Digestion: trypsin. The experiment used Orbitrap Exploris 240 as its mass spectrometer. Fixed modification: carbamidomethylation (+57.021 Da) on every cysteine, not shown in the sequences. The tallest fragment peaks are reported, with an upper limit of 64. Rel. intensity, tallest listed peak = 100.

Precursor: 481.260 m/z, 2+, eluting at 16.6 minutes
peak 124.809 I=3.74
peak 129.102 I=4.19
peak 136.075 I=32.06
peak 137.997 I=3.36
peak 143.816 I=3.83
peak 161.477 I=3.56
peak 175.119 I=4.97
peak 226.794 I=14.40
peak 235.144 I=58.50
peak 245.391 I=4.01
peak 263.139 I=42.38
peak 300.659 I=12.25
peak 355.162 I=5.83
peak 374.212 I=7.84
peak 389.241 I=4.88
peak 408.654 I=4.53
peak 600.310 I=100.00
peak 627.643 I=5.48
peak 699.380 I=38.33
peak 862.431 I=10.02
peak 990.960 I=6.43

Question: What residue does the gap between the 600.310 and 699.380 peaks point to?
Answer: The observed gap, 99.070, agrees with the residue mass of valine (V), 99.068.

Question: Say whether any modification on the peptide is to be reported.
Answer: None to report.

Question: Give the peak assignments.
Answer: 175.119 y1 +R | 374.212 y3 +QA | 600.310 y5 +PE | 300.659 y5++ | 699.380 y6 +V | 263.139 b2 +VY | 235.144 a2 | 355.162 int. PEQ | 136.075 immonium Y

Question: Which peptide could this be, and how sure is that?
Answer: VYVPEQAR
Confidence: confident

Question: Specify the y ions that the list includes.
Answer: y1, y3, y5 and y6.

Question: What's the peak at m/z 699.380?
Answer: The annotation at m/z 699.380 is y6, which stands for the last 6 residues (VPEQAR), charge 1+.

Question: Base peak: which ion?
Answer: m/z 600.310: y5, the last 5 residues (PEQAR), charge 1+.